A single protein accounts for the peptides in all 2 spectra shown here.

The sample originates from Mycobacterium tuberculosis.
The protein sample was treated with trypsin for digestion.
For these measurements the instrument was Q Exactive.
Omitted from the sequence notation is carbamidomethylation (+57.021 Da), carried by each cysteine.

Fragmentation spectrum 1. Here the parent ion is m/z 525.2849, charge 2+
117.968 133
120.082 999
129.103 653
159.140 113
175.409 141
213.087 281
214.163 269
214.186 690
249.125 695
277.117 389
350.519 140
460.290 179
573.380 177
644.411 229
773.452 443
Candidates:
  FEEALATIR (prob. 99%)
Peak labels:
120.082 imm(F)
249.125 a2
773.452 y7
277.117 b2
644.411 y6
460.290 y4
573.380 y5

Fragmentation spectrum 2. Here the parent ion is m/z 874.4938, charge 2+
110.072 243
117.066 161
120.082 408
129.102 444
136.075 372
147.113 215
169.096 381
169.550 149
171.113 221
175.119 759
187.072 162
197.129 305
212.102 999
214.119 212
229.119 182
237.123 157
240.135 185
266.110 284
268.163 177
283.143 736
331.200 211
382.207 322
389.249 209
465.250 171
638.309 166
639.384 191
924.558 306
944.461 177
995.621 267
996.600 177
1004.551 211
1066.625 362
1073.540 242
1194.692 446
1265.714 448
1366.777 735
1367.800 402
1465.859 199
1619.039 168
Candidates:
  NPAVTAQAAATLHLLTR (prob. 99%)
Peak labels:
212.102 b2
175.119 y1
283.143 b3
1366.777 y13
1194.692 y11
169.096 PA internal
1066.625 y10
382.207 b4
924.558 y8
266.110 b3-NH3
110.072 imm(H)
171.113 AV internal
214.119 AAA internal
389.249 y3
268.163 PAV internal

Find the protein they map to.
Phthiodiolone/phenolphthiodiolone dimycocerosates ketoreductase (Rv2951c, P9WIB7).

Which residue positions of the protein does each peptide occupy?
NPAVTAQAAATLHLLTR (102-118), FEEALATIR (147-155).

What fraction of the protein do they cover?
In residues: 26 of 381, or 7%.